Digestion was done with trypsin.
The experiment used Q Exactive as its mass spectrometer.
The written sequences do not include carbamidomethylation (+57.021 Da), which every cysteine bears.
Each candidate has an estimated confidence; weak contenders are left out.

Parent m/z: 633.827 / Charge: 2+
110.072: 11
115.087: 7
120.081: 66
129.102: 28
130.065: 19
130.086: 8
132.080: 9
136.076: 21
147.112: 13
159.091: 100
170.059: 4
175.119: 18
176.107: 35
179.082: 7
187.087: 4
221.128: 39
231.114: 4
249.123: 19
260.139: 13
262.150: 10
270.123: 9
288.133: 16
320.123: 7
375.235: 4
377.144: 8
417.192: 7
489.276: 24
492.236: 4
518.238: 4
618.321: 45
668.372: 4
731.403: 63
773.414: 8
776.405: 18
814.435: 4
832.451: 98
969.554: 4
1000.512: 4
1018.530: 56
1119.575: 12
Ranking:
1) FTWTIENLSR 99%
Modifications: none; Monoisotopic mass: 1265.6404 Da; Cleavages seen: 9 of 9; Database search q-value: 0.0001
Assigned peaks: 120.081 imm(F); 159.091 imm(W); 175.119 y1; 221.128 a2; 231.114 b2-H2O; 249.123 b2; 260.139 int. TW-CO; 262.150 y2; 270.123 int. TW-H2O; 288.133 int. TW; 375.235 y3; 417.192 b3-H2O; 489.276 y4; 518.238 b4-H2O; 618.321 y5; 731.403 y6; 814.435 y7-H2O; 832.451 y7; 1000.512 y8-H2O; 1018.530 y8; 1119.575 y9